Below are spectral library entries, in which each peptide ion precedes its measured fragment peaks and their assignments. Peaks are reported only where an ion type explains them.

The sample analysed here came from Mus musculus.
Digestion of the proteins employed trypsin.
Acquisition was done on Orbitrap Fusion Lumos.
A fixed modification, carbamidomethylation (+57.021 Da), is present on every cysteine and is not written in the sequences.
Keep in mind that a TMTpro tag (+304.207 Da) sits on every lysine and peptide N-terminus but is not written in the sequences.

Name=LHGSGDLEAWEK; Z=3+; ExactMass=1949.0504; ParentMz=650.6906
peak_mz     norm. int.  Annotation
-----------------------------------
110.071     8           H immonium
159.091     10          W immonium
305.214     12          tag ion
390.303     5           a(1)
418.298     25          b(1)
451.319     36          y(1)
492.775     4           b(7) 2+
527.362     6           a(2)
555.357     21          b(2)
562.351     6           y(2)-H2O
580.362     28          y(2)
612.378     8           b(3)
699.410     6           b(4)
738.420     3           b(5)-H2O
756.431     6           b(5)
766.441     11          y(3)
837.477     3           y(4)
853.448     7           b(6)-H2O
871.458     100         b(6)
1113.584    17          b(8)
Confidence: secure

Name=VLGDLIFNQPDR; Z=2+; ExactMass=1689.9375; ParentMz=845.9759
peak_mz     norm. int.  Annotation
-----------------------------------
120.080     38          F immonium
158.092     12          y(1)-NH3
175.118     70          y(1)
286.139     11          internal-LGD
305.213     59          tag ion
370.171     18          y(3)-NH3
376.287     23          a(1)
387.198     15          y(3)
404.282     32          b(1)
517.366     11          b(2)
689.414     33          b(4)
802.498     20          b(5)
1002.534    100         y(8)
1174.581    26          y(10)
1287.664    49          y(11)
Confidence: secure

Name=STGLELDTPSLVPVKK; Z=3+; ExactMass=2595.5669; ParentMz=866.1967
peak_mz     norm. int.  Annotation
-----------------------------------
167.081     17          internal-PS-H2O
185.091     20          internal-PS
305.214     52          tag ion
392.246     20          b(1)
451.319     83          y(1)
550.315     31          b(3)
635.404     15          a(4)
663.398     45          b(4)
792.441     100         b(5)
883.620     16          y(2)
905.523     24          b(6)
1020.551    64          b(7)
1079.741    99          y(4)
1121.599    29          b(8)
Confidence: secure

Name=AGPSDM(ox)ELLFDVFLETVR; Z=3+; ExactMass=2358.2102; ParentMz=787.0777
peak_mz     norm. int.  Annotation
-----------------------------------
120.081     16          F immonium
175.119     18          y(1)
259.074     6           internal-M(ox)E-H2O
263.069     9           internal-DM(ox)
277.085     12          internal-M(ox)E
305.214     7           tag ion
362.171     10          internal-FDV
375.235     15          y(3)
376.187     7           internal-LFD
376.251     29          b(1)
392.112     8           internal-DM(ox)E
433.273     41          b(2)
504.277     16          y(4)
530.325     5           b(3)
617.359     46          b(4)
714.374     22          b(5)-H2O
732.384     100         b(5)
764.429     38          y(6)
861.409     12          b(6)-H2O
863.497     50          y(7)
879.419     38          b(6)
944.464     42          b(7)-CH4SO
978.524     46          y(8)
980.465     6           a(7)
990.451     15          b(7)-H2O
1008.461    75          b(7)
1057.547    10          b(8)-CH4SO
1121.546    18          b(8)
1125.592    81          y(9)
1238.675    49          y(10)
1351.759    9           y(11)
Confidence: secure

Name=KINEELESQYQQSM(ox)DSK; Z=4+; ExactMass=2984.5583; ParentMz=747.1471
peak_mz     norm. int.  Annotation
-----------------------------------
136.075     35          Y immonium
305.214     21          tag ion
451.319     65          y(1)
538.351     38          y(2)
653.378     30          y(3)
736.415     14          y(4)-CH4SO
737.515     11          b(1)
823.446     10          y(5)-CH4SO
887.446     11          y(5)
964.641     9           b(3)
1093.683    23          b(4)
1194.730    11          a(5)
1222.727    100         b(5)
1335.811    58          b(6)
1436.855    11          a(7)
1464.853    79          b(7)
1533.874    30          b(8)-H2O
1551.888    27          b(8)
1651.947    9           a(9)
1661.932    29          b(9)-H2O
1679.941    29          b(9)
Confidence: secure

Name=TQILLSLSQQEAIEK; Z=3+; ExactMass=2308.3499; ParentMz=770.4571
peak_mz     norm. int.  Annotation
-----------------------------------
173.128     6           internal-LS-CO
201.123     8           internal-LS
216.097     10          internal-SQ
240.097     10          internal-QE-H2O
258.108     9           internal-QE
305.214     19          tag ion
329.145     6           internal-QEA
406.261     13          b(1)
451.319     58          y(1)
534.319     50          b(2)
562.350     9           y(2)-H2O
580.361     65          y(2)
619.409     14          a(3)
647.403     100         b(3)
693.445     28          y(3)
732.492     5           a(4)
760.487     96          b(4)
764.482     23          y(4)
873.570     45          b(5)
893.524     12          y(5)
942.591     47          b(6)-H2O
960.603     28          b(6)
1021.582    5           y(6)
1055.676    16          b(7)-H2O
1073.687    5           b(7)
1142.708    5           b(8)-H2O
1160.717    7           b(8)
Confidence: secure